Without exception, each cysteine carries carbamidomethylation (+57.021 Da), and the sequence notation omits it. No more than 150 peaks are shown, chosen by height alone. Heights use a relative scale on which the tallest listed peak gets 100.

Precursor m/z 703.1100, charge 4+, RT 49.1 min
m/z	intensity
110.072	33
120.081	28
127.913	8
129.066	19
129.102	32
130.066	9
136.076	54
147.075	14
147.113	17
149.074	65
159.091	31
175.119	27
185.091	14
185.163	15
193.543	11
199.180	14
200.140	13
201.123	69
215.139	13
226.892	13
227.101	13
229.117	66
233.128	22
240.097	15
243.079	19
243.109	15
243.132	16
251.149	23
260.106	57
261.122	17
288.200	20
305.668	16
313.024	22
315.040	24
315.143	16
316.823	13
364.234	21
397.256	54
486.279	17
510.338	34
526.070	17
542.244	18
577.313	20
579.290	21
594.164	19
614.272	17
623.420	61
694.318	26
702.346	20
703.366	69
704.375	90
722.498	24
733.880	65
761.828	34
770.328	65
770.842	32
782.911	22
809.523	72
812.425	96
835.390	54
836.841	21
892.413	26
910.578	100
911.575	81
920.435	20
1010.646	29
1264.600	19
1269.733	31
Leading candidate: MQWQNVEHVGDQSPYVTSVILHIK with an M+1 precursor
Confidence: good, 85%
Elemental formula: C126H194N34O37S
Monoisotopic mass: 2807.4065 Da
Bond coverage: 9 of 23
Residues whose order the peaks leave open: M1-Q2, W3-S13, P14-V16, H22-I23
Assigned peaks:
mz,ion
910.578,y8
911.575,y8 isotope
809.523,y7
770.328,b13++
623.420,y5
260.106,b2
397.256,y3
136.076,immonium Y
510.338,y4
761.828,b13-NH3++
110.072,immonium H
129.102,y1-H2O
1269.733,y11
159.091,immonium W
722.498,y6
364.234,internal ILH
243.079,b2-NH3
147.113,y1

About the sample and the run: Source species: Homo sapiens. The protein sample was treated with trypsin for digestion. Spectra were acquired by HCD fragmentation.